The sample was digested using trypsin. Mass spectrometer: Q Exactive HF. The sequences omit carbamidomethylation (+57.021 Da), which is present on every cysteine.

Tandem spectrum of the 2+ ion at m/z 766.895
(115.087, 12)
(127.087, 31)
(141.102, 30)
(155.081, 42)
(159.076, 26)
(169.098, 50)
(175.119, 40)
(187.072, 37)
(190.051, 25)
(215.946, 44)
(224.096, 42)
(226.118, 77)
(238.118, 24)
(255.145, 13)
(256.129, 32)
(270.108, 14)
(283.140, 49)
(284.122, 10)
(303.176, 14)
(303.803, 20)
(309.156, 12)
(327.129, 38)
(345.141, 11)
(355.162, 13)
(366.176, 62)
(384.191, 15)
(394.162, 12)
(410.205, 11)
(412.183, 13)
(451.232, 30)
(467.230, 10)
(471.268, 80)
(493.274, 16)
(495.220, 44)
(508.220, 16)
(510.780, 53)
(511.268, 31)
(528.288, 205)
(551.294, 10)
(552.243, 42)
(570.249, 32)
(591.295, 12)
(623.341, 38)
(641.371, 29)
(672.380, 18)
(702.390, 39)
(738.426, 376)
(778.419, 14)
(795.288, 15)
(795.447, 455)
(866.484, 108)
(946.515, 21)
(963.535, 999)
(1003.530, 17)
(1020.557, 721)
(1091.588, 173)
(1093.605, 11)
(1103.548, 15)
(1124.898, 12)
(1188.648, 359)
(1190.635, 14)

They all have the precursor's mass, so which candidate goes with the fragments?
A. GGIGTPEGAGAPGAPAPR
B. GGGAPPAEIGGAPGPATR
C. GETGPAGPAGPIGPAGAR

Select C (GETGPAGPAGPIGPAGAR).

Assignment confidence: 0.99
Assigned peaks:
175.119	y1
303.176	y3
471.268	y5
528.288	y6
641.371	y7
738.426	y8
795.447	y9
866.484	y10
963.535	y11
1020.557	y12
510.780	y12²⁺
1091.588	y13
1188.648	y14
623.341	y15²⁺
187.072	b2
345.141	b4
570.249	b7
511.268	y6-NH3
778.419	y9-NH3
946.515	y11-NH3
1003.530	y12-NH3
270.108	b3-H2O
327.129	b4-H2O
495.220	b6-H2O
552.243	b7-H2O
159.076	a2
127.087	int. GP-CO
141.102	int. PA-CO
155.081	int. GP
169.098	int. PA
226.118	int. GPA
238.118	int. TGP-H2O
256.129	int. TGP
283.140	int. GPAG
451.232	int. PAGPAG
493.274	int. PAGPIG